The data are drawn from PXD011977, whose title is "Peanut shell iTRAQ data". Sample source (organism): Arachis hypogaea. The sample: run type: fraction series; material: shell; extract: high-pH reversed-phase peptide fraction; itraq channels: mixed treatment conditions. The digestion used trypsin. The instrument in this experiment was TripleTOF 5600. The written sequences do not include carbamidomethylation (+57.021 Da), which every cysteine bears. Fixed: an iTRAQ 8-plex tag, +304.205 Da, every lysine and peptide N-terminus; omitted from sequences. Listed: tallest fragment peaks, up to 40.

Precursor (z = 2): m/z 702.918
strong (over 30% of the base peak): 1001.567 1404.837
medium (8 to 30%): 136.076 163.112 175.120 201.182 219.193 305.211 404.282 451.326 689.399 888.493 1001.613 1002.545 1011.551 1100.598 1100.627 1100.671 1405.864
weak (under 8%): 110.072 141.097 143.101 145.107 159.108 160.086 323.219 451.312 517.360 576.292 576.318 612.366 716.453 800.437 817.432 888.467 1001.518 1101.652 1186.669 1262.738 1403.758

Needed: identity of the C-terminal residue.
R (arginine).

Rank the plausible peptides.
* VLAQLGGSISR | 99%

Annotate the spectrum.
{"y1": 175.120, "y6": 576.318, "y7": 689.399, "y9": 888.493, "y10": 1001.567, "b1": 404.282, "b2": 517.360, "b4": 716.453, "y8-NH3": 800.437, "tag ion": 305.211}

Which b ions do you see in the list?
b1, b2 and b4.